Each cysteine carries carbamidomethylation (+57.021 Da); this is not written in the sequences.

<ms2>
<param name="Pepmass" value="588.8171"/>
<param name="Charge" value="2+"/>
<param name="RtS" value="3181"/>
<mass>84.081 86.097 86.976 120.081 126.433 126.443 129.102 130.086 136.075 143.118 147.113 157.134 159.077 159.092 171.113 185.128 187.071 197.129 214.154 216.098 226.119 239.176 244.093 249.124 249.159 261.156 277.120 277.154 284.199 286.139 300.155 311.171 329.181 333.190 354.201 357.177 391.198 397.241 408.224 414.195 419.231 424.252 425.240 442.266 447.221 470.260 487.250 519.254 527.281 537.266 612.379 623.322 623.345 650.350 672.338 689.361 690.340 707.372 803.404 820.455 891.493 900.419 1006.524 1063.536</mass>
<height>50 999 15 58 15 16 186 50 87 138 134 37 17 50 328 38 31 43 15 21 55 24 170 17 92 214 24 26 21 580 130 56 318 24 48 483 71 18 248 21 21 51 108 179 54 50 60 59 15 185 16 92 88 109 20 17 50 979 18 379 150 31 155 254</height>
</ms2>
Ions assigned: 147.113: y1 +K | 261.156: y2 +N | 408.224: y3 +F | 537.266: y4 +E | 650.350: y5 +L | 707.372: y6 +G | 820.455: y7 +I | 891.493: y8 +A | 1006.524: y9 +D | 1063.536: y10 +G | 171.113: b2 +LG | 286.139: b3 +D | 357.177: b4 +A | 470.260: b5 +I | 527.281: b6 +G | 129.102: y1-18 | 130.086: y1-17 | 391.198: y3-17 | 519.254: y4-18 | 689.361: y6-18 | 690.340: y6-17 | 143.118: a2 | 329.181: a4 | 442.266: a5 | 157.134: internal-AI-28 | 159.077: internal-DA-28 | 185.128: internal-AI | 187.071: internal-DA | 244.093: internal-GDA | 249.124: internal-EF-28 | 277.120: internal-EF | 284.199: internal-IGL | 300.155: internal-DAI | 447.221: internal-GLEF | 84.081: Imm-K-17 | 86.097: Imm-L/I | 120.081: Imm-F
Likeliest peptide: LGDAIGLEFNK
Reliability: almost certain, 99%
Mods: none; Monoisotopic mass: 1175.6186 Da; Bond coverage: 10 of 10; Protein: GB1/RHD3-type G domain-containing protein (SEY1, A0A8S8ZF01); Neutral mass: 1175.620 Da; Order taken from the database: none

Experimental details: Taxon: Sordaria macrospora. Experimental condition: strain: R19027 (wild type); genotype: wild type; genome: PRJNA391581; material: mycelium; time: 7 days; medium: BMM liquid medium; method: trypsin digestion, pH 8. Protease for the digest: trypsin.